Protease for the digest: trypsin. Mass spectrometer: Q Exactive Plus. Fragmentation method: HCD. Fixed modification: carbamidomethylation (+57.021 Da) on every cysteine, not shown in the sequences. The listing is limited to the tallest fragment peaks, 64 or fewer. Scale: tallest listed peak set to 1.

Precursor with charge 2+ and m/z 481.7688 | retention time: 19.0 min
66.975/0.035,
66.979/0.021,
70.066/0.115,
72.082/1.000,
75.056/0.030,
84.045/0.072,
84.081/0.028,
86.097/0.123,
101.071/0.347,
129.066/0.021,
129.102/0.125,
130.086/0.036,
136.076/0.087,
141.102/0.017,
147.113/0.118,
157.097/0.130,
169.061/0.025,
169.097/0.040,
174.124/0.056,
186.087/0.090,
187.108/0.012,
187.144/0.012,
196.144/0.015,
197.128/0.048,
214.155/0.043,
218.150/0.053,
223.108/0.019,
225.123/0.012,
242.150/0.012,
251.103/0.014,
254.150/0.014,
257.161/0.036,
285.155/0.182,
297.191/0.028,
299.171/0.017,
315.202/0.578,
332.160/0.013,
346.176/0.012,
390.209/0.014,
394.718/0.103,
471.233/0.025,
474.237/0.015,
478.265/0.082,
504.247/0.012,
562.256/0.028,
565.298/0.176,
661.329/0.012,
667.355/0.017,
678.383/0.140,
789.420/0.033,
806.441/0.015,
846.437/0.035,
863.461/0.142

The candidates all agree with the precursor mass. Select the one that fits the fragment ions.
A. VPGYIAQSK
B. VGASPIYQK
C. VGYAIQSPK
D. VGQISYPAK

Choice D, VGQISYPAK. Number of matched b and y ions: 4 for A, 4 for B, 4 for C and 10 for D.

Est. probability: 0.99
Identified fragments: y1 = 147.11, y2 = 218.15, y3 = 315.20, y4 = 478.27, y5 = 565.30, y6 = 678.38, y7 = 806.44, y8 = 863.46, b2 = 157.10, b3 = 285.16, y1-NH3 = 130.09, y3-H2O = 297.19, y7-NH3 = 789.42, y7-H2O²⁺ = 394.72, y8-NH3 = 846.44, a2 = 129.10, a3 = 257.16, int(PA-CO) = 141.10, int(PA) = 169.10, int(GQ) = 186.09, int(QI-CO) = 214.16, int(SY-CO) = 223.11, int(QI) = 242.15, int(SY) = 251.10, int(GQI) = 299.17, int(YPA) = 332.16, Imm-P = 70.07, Imm-V = 72.08, Imm-Q-NH3 = 84.05, Imm-K-NH3 = 84.08, Imm-L/I = 86.10, Imm-Q = 101.07, Imm-Y = 136.08